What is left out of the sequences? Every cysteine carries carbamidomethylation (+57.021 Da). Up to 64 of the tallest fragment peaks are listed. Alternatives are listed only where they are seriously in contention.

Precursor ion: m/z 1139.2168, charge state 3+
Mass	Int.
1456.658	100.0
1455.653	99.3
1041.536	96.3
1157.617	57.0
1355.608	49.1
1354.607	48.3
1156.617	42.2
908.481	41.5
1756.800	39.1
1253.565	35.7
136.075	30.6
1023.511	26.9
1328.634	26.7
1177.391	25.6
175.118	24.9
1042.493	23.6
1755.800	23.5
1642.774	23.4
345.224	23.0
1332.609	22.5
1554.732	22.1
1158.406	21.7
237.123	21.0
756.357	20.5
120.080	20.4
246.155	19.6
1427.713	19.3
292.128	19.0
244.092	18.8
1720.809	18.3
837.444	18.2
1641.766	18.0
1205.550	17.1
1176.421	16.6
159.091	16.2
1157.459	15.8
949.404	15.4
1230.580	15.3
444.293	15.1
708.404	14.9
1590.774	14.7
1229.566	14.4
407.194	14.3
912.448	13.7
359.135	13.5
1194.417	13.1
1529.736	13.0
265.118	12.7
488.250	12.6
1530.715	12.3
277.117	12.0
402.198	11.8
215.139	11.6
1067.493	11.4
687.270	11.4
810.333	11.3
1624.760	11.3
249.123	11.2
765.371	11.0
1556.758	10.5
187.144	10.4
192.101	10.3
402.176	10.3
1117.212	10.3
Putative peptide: YTFESDKGLYQLTINSVTTDDDAEYTVVAR isolated at M+1
P(correct): 90%
Modifications: none; Formula: C150H228N36O55; Calculated mass: 3413.6151 Da; Intensity explained: 50%; Bond coverage: 16 of 29; Observed mass: 3414.629 Da (M+1 peak)
Peak annotations:
- 175.118: y1
- 246.155: y2
- 345.224: y3
- 444.293: y4
- 708.404: y6
- 837.444: y7
- 908.481: y8
- 1023.511: y9
- 1253.565: y11
- 1354.607: y12
- 1455.653: y13
- 1554.732: y14
- 1641.766: y15
- 1755.800: y16
- 265.118: b2
- 1332.609: b11
- 237.123: a2
- 402.198: internal NSVT
- 120.080: F immonium
- 136.075: Y immonium
- 1355.608: y12+i
- 1456.658: y13+i
- 1642.774: y15+i
- 1756.800: y16+i

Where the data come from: The specimen is from Homo sapiens. Enzyme: trypsin. The spectra were recorded with HCD fragmentation.